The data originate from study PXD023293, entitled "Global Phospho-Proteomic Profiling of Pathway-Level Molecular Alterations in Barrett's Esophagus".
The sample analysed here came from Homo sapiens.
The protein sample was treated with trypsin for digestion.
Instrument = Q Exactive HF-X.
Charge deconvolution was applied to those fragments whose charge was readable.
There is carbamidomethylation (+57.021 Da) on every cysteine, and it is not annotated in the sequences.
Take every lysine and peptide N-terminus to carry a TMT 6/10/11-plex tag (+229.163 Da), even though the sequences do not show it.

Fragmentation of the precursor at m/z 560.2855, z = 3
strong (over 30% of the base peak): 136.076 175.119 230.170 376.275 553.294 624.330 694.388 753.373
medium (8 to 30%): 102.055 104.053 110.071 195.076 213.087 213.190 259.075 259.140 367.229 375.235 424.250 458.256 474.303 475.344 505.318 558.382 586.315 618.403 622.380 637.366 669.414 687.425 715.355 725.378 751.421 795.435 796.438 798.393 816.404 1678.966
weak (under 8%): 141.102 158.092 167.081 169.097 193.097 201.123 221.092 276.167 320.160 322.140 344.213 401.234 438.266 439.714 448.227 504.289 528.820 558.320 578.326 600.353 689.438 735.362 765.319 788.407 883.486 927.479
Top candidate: HADAEMTGYVVTR (confidence 0.99)
PTMs: only the fixed ones
Calculated mass: 1677.8347 Da
Error: -0.0 ppm
Cleavages seen: 12 of 12
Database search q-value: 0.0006
From protein: Mitogen-activated protein kinase 13 (MAPK13, O15264)
Residues: 174-186
Species: Homo sapiens
Neutral mass: 1677.835 Da
Order taken from the database: none
Peak assignments: {"y1": 175.119, "y2": 276.167, "y3": 375.235, "y4": 474.303, "y5": 637.366, "y6": 694.388, "y7": 795.435, "b1": 367.229, "b2": 438.266, "b3": 553.294, "b4": 624.330, "b5": 753.373, "y1-NH3": 158.092, "y2-NH3": 259.140, "b5-H2O": 735.362, "a5": 725.378, "int(GY-CO)": 193.097, "int(VT)": 201.123, "int(GY)": 221.092, "int(GYV)": 320.160, "int(TGY)": 322.140, "immonium E": 102.055, "immonium M": 104.053, "immonium H": 110.071, "immonium Y": 136.076, "intact tag": 230.170}